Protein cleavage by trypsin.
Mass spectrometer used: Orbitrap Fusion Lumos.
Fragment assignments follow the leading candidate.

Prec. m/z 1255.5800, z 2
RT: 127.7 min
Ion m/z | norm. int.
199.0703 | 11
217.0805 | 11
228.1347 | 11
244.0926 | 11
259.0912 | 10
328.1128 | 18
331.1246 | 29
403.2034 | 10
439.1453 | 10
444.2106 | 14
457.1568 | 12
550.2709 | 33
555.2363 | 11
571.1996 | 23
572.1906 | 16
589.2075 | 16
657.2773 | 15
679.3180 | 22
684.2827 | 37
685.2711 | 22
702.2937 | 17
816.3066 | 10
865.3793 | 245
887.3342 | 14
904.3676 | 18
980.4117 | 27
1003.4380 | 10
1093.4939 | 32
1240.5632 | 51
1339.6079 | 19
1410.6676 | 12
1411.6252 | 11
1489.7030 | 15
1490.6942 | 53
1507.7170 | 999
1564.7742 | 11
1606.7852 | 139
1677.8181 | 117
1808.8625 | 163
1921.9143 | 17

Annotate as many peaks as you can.
199.07 (int ES-H2O), 217.08 (int ES), 228.13 (int NI), 244.09 (int EN), 259.09 (b2), 328.11 (b3-H2O), 331.12 (int SEN), 403.20 (y4), 444.21 (int SENI), 457.16 (b4-H2O), 550.27 (y5), 571.20 (b5-H2O), 572.19 (b5-NH3), 589.21 (b5), 679.32 (y6), 684.28 (b6-H2O), 685.27 (b6-NH3), 702.29 (b6), 816.31 (b7-NH3), 865.38 (y8), 887.33 (b8-NH3), 904.37 (b8), 980.41 (y9), 1003.44 (b9), 1093.49 (y10), 1240.56 (y11), 1339.61 (y12), 1410.67 (y13), 1489.70 (y14-H2O), 1490.69 (y14-NH3), 1507.72 (y14), 1606.79 (y15), 1677.82 (y16), 1808.86 (y17), 1921.91 (y18)

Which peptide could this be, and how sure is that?
* EESENIMAVPAVFLN[Deamidated]GEEFGNGR | 0.99

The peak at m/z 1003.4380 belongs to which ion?
The peak at m/z 1003.4380 comes from b9, that is, the first 9 residues (EESENIMAV), charge 1+.

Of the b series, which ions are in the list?
b2, b5, b6, b8 and b9.

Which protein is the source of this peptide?
Alkyl hydroperoxide reductase subunit F (ahpF, P66012), residues 159 to 181.